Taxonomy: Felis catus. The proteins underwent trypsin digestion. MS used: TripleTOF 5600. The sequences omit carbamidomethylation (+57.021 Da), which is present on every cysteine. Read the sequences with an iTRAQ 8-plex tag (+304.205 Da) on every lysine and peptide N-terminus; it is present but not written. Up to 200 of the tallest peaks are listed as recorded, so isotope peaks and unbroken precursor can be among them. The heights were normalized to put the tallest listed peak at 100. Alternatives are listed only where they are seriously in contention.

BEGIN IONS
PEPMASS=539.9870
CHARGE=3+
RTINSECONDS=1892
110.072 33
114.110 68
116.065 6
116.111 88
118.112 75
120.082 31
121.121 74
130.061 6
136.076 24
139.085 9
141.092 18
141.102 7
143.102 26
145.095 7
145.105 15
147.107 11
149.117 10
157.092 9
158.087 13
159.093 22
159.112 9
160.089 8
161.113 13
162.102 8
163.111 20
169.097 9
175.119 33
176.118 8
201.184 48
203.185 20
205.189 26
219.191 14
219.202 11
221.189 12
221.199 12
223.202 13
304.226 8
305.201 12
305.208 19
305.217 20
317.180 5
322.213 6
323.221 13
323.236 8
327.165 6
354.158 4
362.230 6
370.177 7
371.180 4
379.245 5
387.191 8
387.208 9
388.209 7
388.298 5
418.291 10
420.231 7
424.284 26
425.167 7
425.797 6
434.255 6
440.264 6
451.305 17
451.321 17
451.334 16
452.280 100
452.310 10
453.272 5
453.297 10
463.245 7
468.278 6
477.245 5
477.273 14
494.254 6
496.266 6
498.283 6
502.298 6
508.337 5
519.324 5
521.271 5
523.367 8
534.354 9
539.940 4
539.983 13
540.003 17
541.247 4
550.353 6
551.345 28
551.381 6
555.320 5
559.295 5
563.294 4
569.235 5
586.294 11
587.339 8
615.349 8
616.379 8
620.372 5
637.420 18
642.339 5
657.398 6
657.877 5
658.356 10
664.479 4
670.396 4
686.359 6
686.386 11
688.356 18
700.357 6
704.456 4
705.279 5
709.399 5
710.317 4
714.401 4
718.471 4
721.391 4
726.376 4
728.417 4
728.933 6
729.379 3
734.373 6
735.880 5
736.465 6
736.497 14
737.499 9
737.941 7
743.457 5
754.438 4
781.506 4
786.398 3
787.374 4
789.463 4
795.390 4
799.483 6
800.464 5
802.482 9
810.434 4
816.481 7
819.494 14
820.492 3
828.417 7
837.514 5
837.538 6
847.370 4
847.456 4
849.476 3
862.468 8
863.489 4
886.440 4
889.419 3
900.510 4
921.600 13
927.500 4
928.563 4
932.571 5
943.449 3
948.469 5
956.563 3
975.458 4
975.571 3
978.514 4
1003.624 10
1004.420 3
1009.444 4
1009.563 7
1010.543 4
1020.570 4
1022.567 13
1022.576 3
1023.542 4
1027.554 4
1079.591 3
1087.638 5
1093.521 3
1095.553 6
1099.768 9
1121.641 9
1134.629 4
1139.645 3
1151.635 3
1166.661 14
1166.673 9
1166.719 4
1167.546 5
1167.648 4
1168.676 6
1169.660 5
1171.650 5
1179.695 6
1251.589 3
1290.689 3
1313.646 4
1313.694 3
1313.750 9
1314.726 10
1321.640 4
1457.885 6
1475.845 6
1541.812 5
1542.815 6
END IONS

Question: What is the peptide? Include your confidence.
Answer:
1. FYALKPDR [high]

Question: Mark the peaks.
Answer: b1 452.280; reporter 116.111; reporter 118.112; reporter 121.121; reporter 114.110; y1 175.119; a1 424.284; immonium Y 136.076; y4 819.494; b3 686.386; y6 1003.624; y7 1166.673; y4-NH3 802.482; b2 615.349; y3 387.191; a2 587.339; b5++ 616.379; y3-NH3 370.177; y5 932.571; y4 M+1 820.492

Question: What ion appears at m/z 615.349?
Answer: The signal at m/z 615.349 is annotated b2: the first 2 residues (FY), charge 1+.

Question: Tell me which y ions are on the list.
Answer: y1, y3, y4, y5, y6 and y7.

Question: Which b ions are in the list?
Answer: b1, b2, b3 and b5.

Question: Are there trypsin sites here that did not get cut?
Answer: Zero missed sites.